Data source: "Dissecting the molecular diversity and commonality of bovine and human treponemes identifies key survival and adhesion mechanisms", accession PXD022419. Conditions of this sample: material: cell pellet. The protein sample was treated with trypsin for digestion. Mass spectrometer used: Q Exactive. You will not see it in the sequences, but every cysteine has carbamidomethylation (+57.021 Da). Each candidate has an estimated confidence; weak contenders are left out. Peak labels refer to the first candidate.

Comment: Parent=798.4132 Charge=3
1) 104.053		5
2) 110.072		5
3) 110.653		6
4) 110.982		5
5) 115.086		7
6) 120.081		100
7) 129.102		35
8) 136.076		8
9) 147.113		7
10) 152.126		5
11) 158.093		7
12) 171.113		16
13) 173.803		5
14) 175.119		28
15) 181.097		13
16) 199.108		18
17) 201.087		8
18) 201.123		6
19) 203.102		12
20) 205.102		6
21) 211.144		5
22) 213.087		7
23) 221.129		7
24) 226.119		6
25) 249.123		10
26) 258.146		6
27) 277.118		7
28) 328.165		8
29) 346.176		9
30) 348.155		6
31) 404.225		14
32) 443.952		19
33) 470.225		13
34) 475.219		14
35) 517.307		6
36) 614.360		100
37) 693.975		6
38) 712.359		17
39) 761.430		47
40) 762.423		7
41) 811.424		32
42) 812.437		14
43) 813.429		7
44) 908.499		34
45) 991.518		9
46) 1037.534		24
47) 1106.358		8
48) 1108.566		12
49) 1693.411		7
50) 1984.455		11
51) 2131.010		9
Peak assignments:
y1	175.119
y4	404.225
y5	517.307
y6	614.360
y7	761.430
y9	1037.534
y10	1108.566
b7	712.359
b8	811.424
b9	908.499
y1-NH3	158.093
b2-NH3	226.119
b10-H2O	991.518
b20-NH3	2131.010
internal GI	171.113
internal PT-H2O	181.097
internal PT	199.108
internal EA	201.087
internal PI	211.144
internal PD	213.087
internal TF-CO	221.129
internal TF	249.123
internal FE	277.118
internal PTF-H2O	328.165
internal PTF	346.176
internal FEA	348.155
internal PDSGI	470.225
internal PTFE	475.219
imm(F)	120.081
Top hit: NKPDSGIVPTFEAEFFPIGTAR
Confidence: 90%
PTMs: none
Elemental formula: C110H165N27O33
Backbone bonds with an ion: 10 of 21
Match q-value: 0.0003
Residues the ladder does not order: N1-I7, T10-E12, E14-F15, G19-A21